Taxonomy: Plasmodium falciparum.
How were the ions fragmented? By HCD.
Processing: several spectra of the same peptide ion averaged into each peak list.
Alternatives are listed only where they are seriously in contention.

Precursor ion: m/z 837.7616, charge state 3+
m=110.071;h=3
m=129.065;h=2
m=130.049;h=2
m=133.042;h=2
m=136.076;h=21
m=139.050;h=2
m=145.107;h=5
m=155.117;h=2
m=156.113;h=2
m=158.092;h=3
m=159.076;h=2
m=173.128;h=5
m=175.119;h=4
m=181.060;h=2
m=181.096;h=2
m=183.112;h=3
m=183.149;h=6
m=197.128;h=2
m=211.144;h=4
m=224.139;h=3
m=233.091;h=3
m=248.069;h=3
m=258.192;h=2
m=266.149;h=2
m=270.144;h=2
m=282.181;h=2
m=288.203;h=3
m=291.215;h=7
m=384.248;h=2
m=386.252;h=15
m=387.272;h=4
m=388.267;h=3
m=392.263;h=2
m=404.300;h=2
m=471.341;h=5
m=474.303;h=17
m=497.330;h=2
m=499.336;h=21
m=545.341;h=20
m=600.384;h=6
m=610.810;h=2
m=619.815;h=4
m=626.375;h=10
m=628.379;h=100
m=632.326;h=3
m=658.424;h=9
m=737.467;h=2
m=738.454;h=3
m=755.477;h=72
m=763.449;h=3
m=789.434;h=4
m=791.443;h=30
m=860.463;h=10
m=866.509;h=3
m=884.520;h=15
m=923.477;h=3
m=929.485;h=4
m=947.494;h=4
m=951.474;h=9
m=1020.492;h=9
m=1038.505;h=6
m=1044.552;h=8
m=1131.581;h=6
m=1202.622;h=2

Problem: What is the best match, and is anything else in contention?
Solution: {"[iTRAQ4plex]-LQLEYC[Carbamidomethyl]SLSAASC[Carbamidomethyl]EPLASVLR": "very strong"}

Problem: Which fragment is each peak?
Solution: C(cam) immonium at 133.042, Y immonium at 136.076, intact tag at 145.107, y1-NH3+ at 158.092, int. SA at 159.076, y1+ at 175.119, int. PL-CO at 183.149, int. PL at 211.144, int. C[Carbamidomethyl]S at 248.069, b1+ at 258.192, int. PLA at 282.181, y2+ at 288.203, b2+ at 386.252, y3+ at 387.272, a3+ at 471.341, y4+ at 474.303, b3+ at 499.336, y5+ at 545.341, a4+ at 600.384, b4+ at 628.379, y6+ at 658.424, y7-H2O+ at 737.467, y7-NH3+ at 738.454, y7+ at 755.477, a5+ at 763.449, b5+ at 791.443, y8-H2O+ at 866.509, y8+ at 884.520, a6+ at 923.477, b6+ at 951.474, b7-H2O+ at 1020.492, b7+ at 1038.505, y9+ at 1044.552, y10+ at 1131.581, y11+ at 1202.622

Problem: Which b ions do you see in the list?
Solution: b1, b2, b3, b4, b5, b6 and b7.